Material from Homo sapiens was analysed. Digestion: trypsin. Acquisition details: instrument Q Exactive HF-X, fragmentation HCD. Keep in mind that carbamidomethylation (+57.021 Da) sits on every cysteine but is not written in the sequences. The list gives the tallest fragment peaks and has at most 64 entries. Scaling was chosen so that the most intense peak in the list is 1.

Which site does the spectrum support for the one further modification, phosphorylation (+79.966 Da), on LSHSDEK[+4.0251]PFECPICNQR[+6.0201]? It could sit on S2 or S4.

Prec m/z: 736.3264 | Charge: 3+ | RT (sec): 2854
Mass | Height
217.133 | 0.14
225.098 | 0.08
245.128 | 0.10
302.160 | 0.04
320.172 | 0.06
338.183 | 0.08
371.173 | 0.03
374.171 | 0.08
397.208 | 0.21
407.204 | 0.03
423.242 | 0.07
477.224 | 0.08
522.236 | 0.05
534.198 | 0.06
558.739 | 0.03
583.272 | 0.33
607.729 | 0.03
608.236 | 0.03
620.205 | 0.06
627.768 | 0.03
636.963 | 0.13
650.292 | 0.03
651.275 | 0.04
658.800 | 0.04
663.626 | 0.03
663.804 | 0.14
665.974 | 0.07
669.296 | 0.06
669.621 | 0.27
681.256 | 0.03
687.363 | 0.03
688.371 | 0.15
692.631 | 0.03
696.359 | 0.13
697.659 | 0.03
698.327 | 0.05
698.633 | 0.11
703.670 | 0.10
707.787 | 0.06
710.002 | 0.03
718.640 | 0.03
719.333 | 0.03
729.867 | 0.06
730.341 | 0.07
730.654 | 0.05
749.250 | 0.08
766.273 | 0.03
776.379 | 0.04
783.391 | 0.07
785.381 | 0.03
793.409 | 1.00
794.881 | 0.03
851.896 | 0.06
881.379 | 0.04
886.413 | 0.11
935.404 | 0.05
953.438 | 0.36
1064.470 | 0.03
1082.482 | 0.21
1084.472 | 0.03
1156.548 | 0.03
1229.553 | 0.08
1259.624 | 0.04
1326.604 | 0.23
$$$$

Modified at S4: LSHS[+79.9663]DEK[+4.0251]PFECPICNQR[+6.0201]. A fit to b3 at 338.183 and y14++ at 935.404 is obtained with S4 and not with S2.

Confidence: 0.99
Annotation:
217.13	internal PF-CO
225.10	internal SH
245.13	internal PF
320.17	b3-H2O
338.18	b3
371.17	internal CPI
374.17	internal PFE
397.21	y6++
407.20	b4-H3PO4
423.24	y3
477.22	y7++
522.24	b5-H3PO4
534.20	internal PFEC
583.27	y4
620.21	b5
627.77	b10++
651.28	b6-H3PO4
658.80	b11-H3PO4++
663.80	y10++
669.62	y15+++
696.36	y5
698.63	y16+++
703.67	p-H3PO4+++
707.79	b11++
729.87	y11++
730.65	p-NH3+++
749.25	b6
776.38	y6-NH3
783.39	b7-H3PO4
785.38	y12-H2O++
793.41	y6
851.90	y13++
881.38	b7
886.41	y14-H3PO4++
935.40	y14++
953.44	y7
1064.47	y8-H2O
1082.48	y8
1156.55	b10-H3PO4
1229.55	y9
1326.60	y10